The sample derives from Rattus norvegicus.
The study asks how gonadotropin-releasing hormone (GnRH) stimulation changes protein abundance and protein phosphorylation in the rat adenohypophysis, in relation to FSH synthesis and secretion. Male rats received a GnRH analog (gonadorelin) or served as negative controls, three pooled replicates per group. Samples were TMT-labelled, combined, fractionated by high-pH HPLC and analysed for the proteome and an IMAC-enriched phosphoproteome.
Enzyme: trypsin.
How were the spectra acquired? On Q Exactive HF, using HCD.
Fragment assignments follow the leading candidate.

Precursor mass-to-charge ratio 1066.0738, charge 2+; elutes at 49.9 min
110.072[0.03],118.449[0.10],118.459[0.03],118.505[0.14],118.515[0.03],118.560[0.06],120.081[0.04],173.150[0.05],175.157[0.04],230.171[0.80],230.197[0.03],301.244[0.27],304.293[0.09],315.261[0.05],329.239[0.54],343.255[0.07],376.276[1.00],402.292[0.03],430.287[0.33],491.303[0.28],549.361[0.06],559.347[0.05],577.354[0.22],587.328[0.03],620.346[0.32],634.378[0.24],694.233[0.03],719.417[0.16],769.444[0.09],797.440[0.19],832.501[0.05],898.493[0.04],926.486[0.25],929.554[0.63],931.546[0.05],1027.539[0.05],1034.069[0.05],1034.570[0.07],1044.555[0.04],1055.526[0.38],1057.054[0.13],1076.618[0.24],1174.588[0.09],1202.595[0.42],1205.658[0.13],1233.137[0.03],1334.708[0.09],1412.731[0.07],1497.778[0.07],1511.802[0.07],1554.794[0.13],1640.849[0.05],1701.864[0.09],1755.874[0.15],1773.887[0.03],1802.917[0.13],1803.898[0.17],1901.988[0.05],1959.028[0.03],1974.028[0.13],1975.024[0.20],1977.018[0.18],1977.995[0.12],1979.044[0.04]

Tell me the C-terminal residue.
That is lysine (K).

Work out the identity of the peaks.
376.276 -> y1 +K[+229.1629], 491.303 -> y2 +D, 620.346 -> y3 +E, 719.417 -> y4 +V, 832.501 -> y5 +L, 929.554 -> y6 +P, 1076.618 -> y7 +F, 1205.658 -> y8 +E, 1334.708 -> y9 +E, 1497.778 -> y10 +Y, 1554.794 -> y11 +G, 1701.864 -> y12 +F, 1802.917 -> y13 +T, 329.239 -> b1 +[+229.1629]-V, 430.287 -> b2 +T, 577.354 -> b3 +F, 634.378 -> b4 +G, 797.440 -> b5 +Y, 926.486 -> b6 +E, 1055.526 -> b7 +E, 1202.595 -> b8 +F, 1412.731 -> b10 +PL, 1511.802 -> b11 +V, 1640.849 -> b12 +E, 1755.874 -> b13 +D, 559.347 -> b3-H2O, 301.244 -> a1, 402.292 -> a2, 549.361 -> a3, 769.444 -> a5, 898.493 -> a6, 1027.539 -> a7, 120.081 -> immonium F, 230.171 -> intact tag

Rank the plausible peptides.
[+229.1629]-VTFGYEEFPLVEDK[+229.1629]
Chance of being right: 0.99
Alternatives: n/a

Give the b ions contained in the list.
b1, b2, b3, b4, b5, b6, b7, b8, b10, b11, b12 and b13.

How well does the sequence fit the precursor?
Using the theoretical m/z of 1066.0718, one obtains an error of +1.9 ppm.

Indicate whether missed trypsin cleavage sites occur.
No site was missed.